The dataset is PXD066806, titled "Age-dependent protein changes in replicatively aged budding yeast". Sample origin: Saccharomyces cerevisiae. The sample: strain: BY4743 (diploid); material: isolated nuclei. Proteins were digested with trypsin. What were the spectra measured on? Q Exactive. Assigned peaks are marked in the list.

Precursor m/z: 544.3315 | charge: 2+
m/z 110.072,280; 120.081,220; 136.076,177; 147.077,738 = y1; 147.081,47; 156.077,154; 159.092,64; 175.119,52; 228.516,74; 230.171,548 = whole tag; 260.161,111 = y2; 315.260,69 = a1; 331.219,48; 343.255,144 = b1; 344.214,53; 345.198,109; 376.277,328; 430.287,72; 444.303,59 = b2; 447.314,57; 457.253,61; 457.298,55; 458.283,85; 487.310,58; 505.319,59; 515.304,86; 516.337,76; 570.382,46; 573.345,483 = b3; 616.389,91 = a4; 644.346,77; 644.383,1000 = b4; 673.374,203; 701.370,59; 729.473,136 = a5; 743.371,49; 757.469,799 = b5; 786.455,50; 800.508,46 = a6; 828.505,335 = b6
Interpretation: (+229.16)-LTEALAIQ
Estimated probability: 0.99
Other candidates: -
Modifications: a TMT 6/10/11-plex tag on the N-terminus
Theoretical neutral mass: 1086.6488 Da
Mass error: -0.3 ppm
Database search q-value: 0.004
Source protein: Elongation factor 1-gamma 2 (TEF4, P36008)
Residues: 59-66
Neutral mass: 1086.648 Da
Cleavage: one end was not made by the enzyme
Residues whose order the peaks leave open: none